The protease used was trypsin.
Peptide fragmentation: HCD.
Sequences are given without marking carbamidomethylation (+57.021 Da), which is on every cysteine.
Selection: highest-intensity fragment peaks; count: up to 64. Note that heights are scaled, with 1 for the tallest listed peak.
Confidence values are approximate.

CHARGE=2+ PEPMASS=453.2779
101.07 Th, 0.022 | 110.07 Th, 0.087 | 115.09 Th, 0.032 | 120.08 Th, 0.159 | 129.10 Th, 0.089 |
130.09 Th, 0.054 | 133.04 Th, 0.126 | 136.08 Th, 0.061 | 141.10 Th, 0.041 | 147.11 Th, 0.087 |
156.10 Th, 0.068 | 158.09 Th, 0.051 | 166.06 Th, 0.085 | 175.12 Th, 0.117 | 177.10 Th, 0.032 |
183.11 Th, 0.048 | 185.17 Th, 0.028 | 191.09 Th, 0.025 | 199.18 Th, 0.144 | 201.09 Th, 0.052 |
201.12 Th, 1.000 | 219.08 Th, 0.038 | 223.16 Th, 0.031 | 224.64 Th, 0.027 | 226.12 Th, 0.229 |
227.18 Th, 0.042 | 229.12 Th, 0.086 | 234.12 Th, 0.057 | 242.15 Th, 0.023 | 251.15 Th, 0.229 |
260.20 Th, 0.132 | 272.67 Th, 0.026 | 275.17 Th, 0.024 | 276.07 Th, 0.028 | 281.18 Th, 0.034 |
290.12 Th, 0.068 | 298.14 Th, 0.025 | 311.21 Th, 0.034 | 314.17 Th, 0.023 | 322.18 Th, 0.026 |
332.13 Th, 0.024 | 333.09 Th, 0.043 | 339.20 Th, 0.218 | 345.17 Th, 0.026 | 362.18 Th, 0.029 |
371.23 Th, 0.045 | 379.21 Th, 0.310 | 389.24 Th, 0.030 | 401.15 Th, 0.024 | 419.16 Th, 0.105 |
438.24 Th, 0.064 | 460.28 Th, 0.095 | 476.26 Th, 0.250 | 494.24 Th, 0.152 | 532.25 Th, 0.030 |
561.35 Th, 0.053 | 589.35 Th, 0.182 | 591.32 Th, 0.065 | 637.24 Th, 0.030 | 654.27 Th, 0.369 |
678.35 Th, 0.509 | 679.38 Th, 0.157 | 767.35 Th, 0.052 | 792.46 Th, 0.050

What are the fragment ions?
147.11 is y1 +K, 275.17 is y3 +GA, 438.24 is y4 +Y, 679.38 is y6 +LQ, 792.46 is y7 +L, 227.18 is b2 +LL, 129.10 is y1-18, 130.09 is y1-17, 201.12 is y2-17, 199.18 is a2, 101.07 is imm. Q, 136.08 is imm. Y

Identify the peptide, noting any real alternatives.
LLLQYGAK
ID confidence: high
Apparently also in the isolation window: IHPQIICDGFR (3+), giving 175.12 is y1, 251.15 is b2, 379.21 is y3, 476.26 is b4, 494.24 is y4, 589.35 is b5, 654.27 is y5, 767.35 is y6